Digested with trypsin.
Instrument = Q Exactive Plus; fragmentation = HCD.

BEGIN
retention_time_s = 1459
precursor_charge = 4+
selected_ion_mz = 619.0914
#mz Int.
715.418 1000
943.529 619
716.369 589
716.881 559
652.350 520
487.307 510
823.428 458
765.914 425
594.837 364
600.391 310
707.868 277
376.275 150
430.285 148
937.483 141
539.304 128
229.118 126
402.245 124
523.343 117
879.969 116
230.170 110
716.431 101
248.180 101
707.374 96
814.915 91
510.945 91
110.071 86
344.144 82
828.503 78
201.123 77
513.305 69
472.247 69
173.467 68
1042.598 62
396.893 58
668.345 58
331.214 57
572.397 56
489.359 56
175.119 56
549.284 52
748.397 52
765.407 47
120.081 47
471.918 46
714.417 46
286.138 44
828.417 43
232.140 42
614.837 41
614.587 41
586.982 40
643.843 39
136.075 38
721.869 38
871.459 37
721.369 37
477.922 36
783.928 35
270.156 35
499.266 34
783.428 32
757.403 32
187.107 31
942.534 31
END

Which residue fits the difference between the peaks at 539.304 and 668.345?
Delta = 129.041; match: glutamate (E) (residue mass 129.043).

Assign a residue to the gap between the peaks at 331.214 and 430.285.
A gap of 99.071 fits valine (V), residue mass 99.068.

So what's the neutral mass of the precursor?
Neutral mass: 2472.336 Da; formula: (m/z − 1.00728) × 4.

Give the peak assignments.
mz,ion
175.119,y1 +R
232.140,y2 +G
402.245,y4 +AV
539.304,y5 +H
270.156,y5(2+)
668.345,y6 +E
513.305,y7(2+) +K(tmt)
594.837,y8(2+) +Y
396.893,y8(3+)
652.350,y9(2+) +D
477.922,y10(3+) +Q
765.914,y11(2+) +V
510.945,y11(3+)
823.428,y12(2+) +D
549.284,y12(3+)
879.969,y13(2+) +L
586.982,y13(3+)
937.483,y14(2+) +D
331.214,b1 +(tmt)-T
430.285,b2 +V
487.307,b3 +G
600.391,b4 +I
715.418,b5 +D
828.503,b6 +L
943.529,b7 +D
1042.598,b8 +V
643.843,y9-NH3(2+)
707.374,y10-H2O(2+)
707.868,y10-NH3(2+)
757.403,y11-NH3(2+)
814.915,y12-NH3(2+)
871.459,y13-NH3(2+)
572.397,a4
614.587,prec-H2O(4+)
614.837,prec-NH3(4+)
201.123,int ID-CO
229.118,int ID
286.138,int GID
344.144,int DLD
110.071,imm H
136.075,imm Y
230.170,intact tag

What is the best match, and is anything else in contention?
(tmt)-TVGIDLDVQDYK(tmt)EHAVGR
P(correct): 99%
Next best: none found

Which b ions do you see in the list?
b1, b2, b3, b4, b5, b6, b7 and b8.